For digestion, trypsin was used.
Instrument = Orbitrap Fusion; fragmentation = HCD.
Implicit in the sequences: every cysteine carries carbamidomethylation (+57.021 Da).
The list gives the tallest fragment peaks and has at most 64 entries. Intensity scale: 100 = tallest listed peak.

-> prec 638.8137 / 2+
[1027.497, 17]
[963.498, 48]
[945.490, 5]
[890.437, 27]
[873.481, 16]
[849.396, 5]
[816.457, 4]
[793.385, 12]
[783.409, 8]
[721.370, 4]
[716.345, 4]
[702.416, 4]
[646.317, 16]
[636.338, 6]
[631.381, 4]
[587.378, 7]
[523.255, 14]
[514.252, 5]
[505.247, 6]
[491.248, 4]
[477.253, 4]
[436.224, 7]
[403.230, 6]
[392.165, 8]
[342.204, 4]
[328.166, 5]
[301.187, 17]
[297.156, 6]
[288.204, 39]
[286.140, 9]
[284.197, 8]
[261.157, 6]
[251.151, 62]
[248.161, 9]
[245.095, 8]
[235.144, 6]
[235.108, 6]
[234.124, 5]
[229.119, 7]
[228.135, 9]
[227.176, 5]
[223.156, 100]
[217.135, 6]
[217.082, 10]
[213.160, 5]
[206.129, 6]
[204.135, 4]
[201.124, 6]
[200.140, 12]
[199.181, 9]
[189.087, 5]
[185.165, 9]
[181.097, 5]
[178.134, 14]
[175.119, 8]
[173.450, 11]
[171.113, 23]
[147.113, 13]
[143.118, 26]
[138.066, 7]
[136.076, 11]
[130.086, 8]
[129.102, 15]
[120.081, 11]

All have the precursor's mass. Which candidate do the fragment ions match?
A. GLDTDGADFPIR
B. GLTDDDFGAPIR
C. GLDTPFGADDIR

The answer is C, GLDTPFGADDIR.

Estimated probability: 0.99
Matched peaks:
immonium F	120.081
a2	143.118
b2	171.113
y1	175.119
b3	286.140
y2	288.204
y3	403.230
y6	646.317
y7	793.385
y8	890.437